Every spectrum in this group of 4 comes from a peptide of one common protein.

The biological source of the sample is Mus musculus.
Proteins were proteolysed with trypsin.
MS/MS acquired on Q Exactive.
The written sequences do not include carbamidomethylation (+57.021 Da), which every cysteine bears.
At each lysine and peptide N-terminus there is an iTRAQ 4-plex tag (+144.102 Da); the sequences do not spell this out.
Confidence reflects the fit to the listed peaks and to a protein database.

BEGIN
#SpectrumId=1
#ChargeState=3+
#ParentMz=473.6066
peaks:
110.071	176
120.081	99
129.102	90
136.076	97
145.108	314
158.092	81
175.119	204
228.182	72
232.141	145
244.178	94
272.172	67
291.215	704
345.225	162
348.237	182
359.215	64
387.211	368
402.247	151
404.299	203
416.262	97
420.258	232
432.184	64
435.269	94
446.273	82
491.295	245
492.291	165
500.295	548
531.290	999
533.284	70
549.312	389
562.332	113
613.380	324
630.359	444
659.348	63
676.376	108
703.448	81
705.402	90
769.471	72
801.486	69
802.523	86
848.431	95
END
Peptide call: VTADVINAAEK [99%]
Annotated peaks: y1 (291.215) | y2 (420.258) | y3 (491.295) | y4 (562.332) | y5 (676.376) | b1 (244.178) | b2 (345.225) | b3 (416.262) | b4 (531.290) | b5 (630.359) | y2-H2O (402.247) | y5-NH3 (659.348) | whole tag (145.108)

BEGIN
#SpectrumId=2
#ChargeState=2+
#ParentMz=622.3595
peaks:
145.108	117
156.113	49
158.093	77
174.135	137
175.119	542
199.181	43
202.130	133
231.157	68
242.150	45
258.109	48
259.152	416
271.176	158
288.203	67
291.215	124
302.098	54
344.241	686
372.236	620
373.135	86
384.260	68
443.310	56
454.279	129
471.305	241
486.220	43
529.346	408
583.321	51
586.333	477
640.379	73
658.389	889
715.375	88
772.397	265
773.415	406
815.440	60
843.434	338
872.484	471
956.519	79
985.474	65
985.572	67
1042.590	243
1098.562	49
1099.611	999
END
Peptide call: GGIVDEGALLR [99%]
Annotated peaks: y1 (175.119) | y2 (288.203) | y5 (529.346) | y6 (658.389) | y7 (773.415) | y8 (872.484) | y9 (985.572) | y10 (1042.590) | b1 (202.130) | b2 (259.152) | b3 (372.236) | b4 (471.305) | b5 (586.333) | b6 (715.375) | b7 (772.397) | b8 (843.434) | b9 (956.519) | y1-NH3 (158.093) | y2-NH3 (271.176) | y3-NH3 (384.260) | y6-H2O (640.379) | a1 (174.135) | a2 (231.157) | a3 (344.241) | a4 (443.310) | a8 (815.440) | int. GAL (242.150) | int. EGA (258.109) | int. DEG (302.098) | int. DEGA (373.135) | whole tag (145.108)

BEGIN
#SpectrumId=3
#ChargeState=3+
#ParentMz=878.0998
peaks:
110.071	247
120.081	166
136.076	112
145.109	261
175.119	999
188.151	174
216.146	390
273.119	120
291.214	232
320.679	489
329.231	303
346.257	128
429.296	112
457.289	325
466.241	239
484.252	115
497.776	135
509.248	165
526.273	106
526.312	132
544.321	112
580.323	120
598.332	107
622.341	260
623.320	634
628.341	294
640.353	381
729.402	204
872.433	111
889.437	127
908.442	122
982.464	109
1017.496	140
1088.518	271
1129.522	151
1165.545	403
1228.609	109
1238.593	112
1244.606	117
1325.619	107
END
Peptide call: ALQSGQCAGAALDVFTEEPPRDR [99%]
Annotated peaks: y1 (175.119) | y5 (640.353) | y5 2+ (320.679) | y10 2+ (623.320) | y16 2+ (872.433) | b1 (216.146) | b2 (329.231) | b3 (457.289) | b4 (544.321) | b6 (729.402) | b7 (889.437) | b9 (1017.496) | b10 (1088.518) | y2-NH3 (273.119) | y4-NH3 (526.273) | y5-H2O (622.341) | y8-NH3 (982.464) | y9-NH3 (1129.522) | y10-NH3 (1228.609) | b4-H2O (526.312) | a1 (188.151) | a3 (429.296) | int. PPRD (466.241) | imm F (120.081) | whole tag (145.109)

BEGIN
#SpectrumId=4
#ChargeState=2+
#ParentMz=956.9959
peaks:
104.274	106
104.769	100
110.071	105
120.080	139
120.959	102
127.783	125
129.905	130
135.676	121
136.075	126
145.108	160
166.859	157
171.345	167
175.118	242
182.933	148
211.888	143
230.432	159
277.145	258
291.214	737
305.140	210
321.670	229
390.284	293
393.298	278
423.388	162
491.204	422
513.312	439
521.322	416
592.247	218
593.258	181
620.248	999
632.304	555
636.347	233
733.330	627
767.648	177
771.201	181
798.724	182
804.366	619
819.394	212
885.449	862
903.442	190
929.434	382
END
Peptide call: CGEEIAVQFVDMVK [90%]
Annotated peaks: y1 (291.214) | y2 (390.284) | y3 (521.322) | y4 (636.347) | b1 (305.140) | b3 (491.204) | b4 (620.248) | b5 (733.330) | b6 (804.366) | b7 (903.442) | a1 (277.145) | a4 (592.247) | imm F (120.080) | whole tag (145.108)

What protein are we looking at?
D-3-phosphoglycerate dehydrogenase (Phgdh, Q61753).

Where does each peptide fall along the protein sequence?
VTADVINAAEK (59-69), GGIVDEGALLR (237-247), ALQSGQCAGAALDVFTEEPPRDR (248-270), CGEEIAVQFVDMVK (295-308).

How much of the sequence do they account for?
Sequence coverage is 11% (59 of 533 residues).